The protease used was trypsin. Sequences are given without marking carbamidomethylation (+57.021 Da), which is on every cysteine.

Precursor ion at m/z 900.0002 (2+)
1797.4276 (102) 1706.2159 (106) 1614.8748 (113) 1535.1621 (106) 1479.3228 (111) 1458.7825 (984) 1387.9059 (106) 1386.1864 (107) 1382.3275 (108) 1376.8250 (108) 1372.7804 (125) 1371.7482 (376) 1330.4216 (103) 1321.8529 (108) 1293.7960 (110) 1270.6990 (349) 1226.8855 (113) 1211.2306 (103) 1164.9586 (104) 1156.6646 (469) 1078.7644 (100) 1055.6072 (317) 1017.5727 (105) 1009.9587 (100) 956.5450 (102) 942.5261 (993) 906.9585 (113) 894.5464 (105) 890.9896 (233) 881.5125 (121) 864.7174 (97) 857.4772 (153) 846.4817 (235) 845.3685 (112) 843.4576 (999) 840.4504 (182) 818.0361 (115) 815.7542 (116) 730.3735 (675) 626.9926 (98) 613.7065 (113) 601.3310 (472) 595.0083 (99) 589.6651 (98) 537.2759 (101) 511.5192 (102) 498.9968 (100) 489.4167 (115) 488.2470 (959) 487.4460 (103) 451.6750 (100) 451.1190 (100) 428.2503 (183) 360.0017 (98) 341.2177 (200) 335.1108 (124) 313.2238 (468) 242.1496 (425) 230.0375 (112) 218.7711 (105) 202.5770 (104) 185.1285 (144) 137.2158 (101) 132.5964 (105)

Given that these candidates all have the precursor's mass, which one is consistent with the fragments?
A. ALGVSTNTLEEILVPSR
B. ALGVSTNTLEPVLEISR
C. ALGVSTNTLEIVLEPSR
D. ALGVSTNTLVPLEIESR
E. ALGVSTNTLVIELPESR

The answer is E.

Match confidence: 99%
Peak assignments: 185.1285 [b2] | 242.1496 [b3] | 313.2238 [a4] | 341.2177 [b4] | 428.2503 [b5] | 488.2470 [y4] | 601.3310 [y5] | 730.3735 [y6] | 840.4504 [b9-NH3] | 843.4576 [y7] | 857.4772 [b9] | 890.9896 [precursor-H2O++] | 942.5261 [y8] | 956.5450 [b10] | 1055.6072 [y9] | 1156.6646 [y10] | 1270.6990 [y11] | 1371.7482 [y12] | 1458.7825 [y13] | 1614.8748 [y15]